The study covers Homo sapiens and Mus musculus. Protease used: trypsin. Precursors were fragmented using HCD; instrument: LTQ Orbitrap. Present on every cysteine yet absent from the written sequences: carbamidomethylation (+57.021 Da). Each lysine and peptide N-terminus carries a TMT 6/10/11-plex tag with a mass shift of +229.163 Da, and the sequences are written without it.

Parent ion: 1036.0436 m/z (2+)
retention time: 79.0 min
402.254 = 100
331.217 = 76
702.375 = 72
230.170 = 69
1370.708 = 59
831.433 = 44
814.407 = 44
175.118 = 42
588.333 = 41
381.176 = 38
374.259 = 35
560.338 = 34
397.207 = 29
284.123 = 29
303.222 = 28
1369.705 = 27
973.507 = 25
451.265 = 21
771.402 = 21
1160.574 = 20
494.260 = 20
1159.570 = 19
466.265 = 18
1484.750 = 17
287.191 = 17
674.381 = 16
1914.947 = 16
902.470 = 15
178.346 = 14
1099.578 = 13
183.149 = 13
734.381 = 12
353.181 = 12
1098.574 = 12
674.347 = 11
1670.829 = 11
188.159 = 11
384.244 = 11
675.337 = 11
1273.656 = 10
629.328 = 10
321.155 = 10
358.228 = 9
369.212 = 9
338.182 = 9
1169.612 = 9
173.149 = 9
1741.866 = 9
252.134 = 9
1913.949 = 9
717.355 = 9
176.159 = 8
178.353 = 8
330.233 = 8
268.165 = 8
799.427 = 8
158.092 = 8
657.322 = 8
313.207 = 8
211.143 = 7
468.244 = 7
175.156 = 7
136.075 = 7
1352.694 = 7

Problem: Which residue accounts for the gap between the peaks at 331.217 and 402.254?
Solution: Observed difference: 71.037. Matching residue: alanine (A). Residue mass: 71.037.

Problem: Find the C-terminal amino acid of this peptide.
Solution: It is arginine (R).

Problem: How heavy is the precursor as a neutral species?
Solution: 2070.073 Da; that is (m/z − 1.00728) times 2.

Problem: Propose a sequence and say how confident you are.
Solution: TAWNPLGEAAPPGELYR (99%)

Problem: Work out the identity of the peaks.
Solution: immonium Y = 136.075 | y1-NH3 = 158.092 | y1 = 175.118 | int. PL-CO = 183.149 | int. PL = 211.143 | intact tag = 230.170 | int. PPG = 252.134 | int. PLG = 268.165 | int. PGE = 284.123 | a1 = 303.222 | y2-NH3 = 321.155 | b1 = 331.217 | y2 = 338.182 | a2 = 374.259 | int. PPGE = 381.176 | b2-H2O = 384.244 | int. PLGE = 397.207 | b2 = 402.254 | y3 = 451.265 | int. PLGEA = 468.244 | int. PPGEL = 494.260 | a3 = 560.338 | b3 = 588.333 | int. PPGELY = 657.322 | a4 = 674.381 | b4 = 702.375 | y6-NH3 = 717.355 | y6 = 734.381 | b5 = 799.427 | y7-NH3 = 814.407 | y7 = 831.433 | y8 = 902.470 | y9 = 973.507 | b8 = 1098.574 | b8 isotope = 1099.578 | y11 = 1159.570 | y11 isotope = 1160.574 | b9 = 1169.612 | y13 = 1369.705

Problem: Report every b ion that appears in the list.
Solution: b1, b2, b3, b4, b5, b8 and b9.